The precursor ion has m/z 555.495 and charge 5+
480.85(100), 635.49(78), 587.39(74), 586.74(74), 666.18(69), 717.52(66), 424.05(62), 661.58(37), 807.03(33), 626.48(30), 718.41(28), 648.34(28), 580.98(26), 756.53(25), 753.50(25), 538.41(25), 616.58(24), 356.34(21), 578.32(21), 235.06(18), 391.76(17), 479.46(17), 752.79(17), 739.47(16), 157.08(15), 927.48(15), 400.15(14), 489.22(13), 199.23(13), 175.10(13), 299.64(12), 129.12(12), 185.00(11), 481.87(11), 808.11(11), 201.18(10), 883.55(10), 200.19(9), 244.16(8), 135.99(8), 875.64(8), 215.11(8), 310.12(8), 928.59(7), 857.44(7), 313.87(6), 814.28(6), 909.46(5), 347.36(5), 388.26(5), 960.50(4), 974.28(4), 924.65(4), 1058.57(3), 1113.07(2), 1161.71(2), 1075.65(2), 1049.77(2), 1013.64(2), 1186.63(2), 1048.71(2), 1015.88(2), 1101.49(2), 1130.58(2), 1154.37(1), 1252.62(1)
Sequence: LAGRDLLSTPHTNGAPPDSGFLRPQR (prob. 99%)
Mods: none; Molecular formula: C120H193N39O37; Calculated monoisotopic mass: 2772.4420 Da; Intensity explained: 47%; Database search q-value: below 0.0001; Measured neutral mass: 2772.439 Da; Residues the ladder does not order: L1-A2, G3-L6, S8-T9, N13-G14, S19-R23, P24-Q25
Ion assignments:
mz,ion
157.08,a2 or y1-H2O
175.10,y1
185.00,b2
313.87,b6++
400.15,y3
480.85,y8++
586.74,y10++
616.58,y17+++
626.48,b6
635.49,y11++
717.52,b14++
739.47,b7
752.79,b15++
756.53,y14++
807.03,y15++
875.64,y16++
909.46,b9-H2O
927.48,b9
928.59,b9 13C
960.50,y8
1058.57,y9-NH3
1075.65,y9
1161.71,b11

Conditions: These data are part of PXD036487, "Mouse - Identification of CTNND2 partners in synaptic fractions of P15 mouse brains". The sample under study is from Mus musculus. Sample conditions: strain: Swiss; material: brain synaptic membrane fraction; time: postnatal day 15. The protease here was trypsin. Spectra were acquired by HCD fragmentation; the instrument was Orbitrap Fusion. Low-resolution MS/MS; allow 0.5 m/z on fragment masses.